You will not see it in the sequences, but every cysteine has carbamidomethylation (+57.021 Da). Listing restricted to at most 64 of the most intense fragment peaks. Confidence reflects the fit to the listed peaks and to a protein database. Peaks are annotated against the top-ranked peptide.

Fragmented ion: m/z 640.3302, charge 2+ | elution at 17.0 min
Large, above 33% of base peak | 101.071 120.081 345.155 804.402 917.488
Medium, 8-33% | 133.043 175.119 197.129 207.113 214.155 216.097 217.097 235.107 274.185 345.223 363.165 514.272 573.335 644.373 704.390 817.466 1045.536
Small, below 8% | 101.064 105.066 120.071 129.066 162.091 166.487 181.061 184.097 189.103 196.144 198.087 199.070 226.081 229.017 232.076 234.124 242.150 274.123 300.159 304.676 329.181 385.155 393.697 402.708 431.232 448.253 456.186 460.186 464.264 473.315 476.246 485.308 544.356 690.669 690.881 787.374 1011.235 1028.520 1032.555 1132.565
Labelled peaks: 175.119: y1, 274.185: y2, 345.223: y3, 573.335: y4, 644.373: y5, 804.402: y6, 402.708: y6 2+, 917.488: y7, 1045.536: y8, 1132.565: y9, 235.107: b2, 363.165: b3, 476.246: b4, 787.374: y6-NH3, 1028.520: y8-NH3, 217.097: b2-H2O, 345.155: b3-H2O, 207.113: a2, 448.253: a4, 198.087: int(SQ-H2O), 214.155: int(QI-CO), 216.097: int(SQ), 232.076: int(CA), 242.150: int(QI), 274.123: int(IC), 329.181: int(SQI), 460.186: int(CAK[+100.0160]), 101.071: imm. Q, 120.081: imm. F, 133.043: imm. C(cam)
Top candidate: FSQICAK[+100.0160]AVR
Posterior probability: 0.90
Mods: succinylation on K7
Elemental formula: C55H90N16O17S
Calculated monoisotopic mass: 1278.6391 Da
Precursor error: +5.3 ppm
Explained intensity: 80%
From protein: ATP synthase F(1) complex subunit epsilon, mitochondrial (Atp5f1e, P56382)
Location: 15-24
Measured neutral mass: 1278.646 Da
Stretches of unproven order: none

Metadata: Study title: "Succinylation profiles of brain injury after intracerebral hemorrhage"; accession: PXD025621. Sample: Mus musculus. Sample details: strain: C57BL/6; material: brain tissue; treatment: sham (saline injection); time: 3 days after surgery; extract: succinyllysine-enriched peptides. The peptides come from proteins digested with trypsin. The instrument was Q Exactive HF, and the fragmentation method was HCD.